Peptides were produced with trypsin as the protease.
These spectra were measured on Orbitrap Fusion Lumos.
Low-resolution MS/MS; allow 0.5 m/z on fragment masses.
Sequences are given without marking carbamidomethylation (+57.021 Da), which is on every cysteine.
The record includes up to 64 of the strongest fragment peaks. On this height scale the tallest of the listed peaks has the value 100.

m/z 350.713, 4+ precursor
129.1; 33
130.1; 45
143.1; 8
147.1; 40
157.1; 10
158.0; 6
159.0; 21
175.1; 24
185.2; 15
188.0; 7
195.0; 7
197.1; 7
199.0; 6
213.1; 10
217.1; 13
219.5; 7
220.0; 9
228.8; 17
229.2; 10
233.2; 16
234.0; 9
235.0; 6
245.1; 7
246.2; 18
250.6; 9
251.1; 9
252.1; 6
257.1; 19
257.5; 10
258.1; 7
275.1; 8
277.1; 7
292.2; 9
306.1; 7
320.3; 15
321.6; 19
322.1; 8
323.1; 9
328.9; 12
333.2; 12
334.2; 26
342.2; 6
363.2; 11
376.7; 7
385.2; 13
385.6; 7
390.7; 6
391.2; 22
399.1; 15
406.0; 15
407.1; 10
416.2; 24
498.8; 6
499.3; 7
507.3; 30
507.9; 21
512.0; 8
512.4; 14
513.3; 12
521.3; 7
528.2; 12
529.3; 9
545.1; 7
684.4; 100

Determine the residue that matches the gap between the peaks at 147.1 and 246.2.
The interval measures 99.1 and matches valine (V), residue mass 99.1.

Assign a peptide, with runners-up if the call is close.
RYAHRIPFLVK [0.99]

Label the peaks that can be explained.
b5 684.4
y1-NH3 130.1
y1 147.1
a1 or y1-H2O 129.1
b3 391.2
y2 246.2
b2 320.3
b6^2+ 399.1
b8-H2O^2+ 512.4
b4 528.2
a3 363.2
y2-NH3 or b5^3+ 229.2
a2 292.2
b8^2+ 521.3
y3-NH3 342.2